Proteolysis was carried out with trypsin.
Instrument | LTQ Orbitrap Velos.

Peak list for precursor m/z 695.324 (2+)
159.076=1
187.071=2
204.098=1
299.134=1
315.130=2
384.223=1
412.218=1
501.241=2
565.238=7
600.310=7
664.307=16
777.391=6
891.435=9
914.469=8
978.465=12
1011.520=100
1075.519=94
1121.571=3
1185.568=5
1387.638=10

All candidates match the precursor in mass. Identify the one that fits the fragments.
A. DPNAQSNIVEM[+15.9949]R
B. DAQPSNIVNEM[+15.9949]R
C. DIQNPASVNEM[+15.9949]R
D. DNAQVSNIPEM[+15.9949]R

Choose B, DAQPSNIVNEM[+15.9949]R. Series b and y, matched ions: 1 for A, 8 for B, 2 for C and 0 for D.

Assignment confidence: 0.99
Ion assignments:
ion	m/z
a2+	159.076
b2+	187.071
int PSN	299.134
b3+	315.130
int PSNI	412.218
y4-CH4SO+	501.241
y4+	565.238
y5-CH4SO+	600.310
y5+	664.307
y6+	777.391
y7+	891.435
y8-CH4SO+	914.469
y8+	978.465
y9-CH4SO+	1011.520
y9+	1075.519
y10-H2O+	1185.568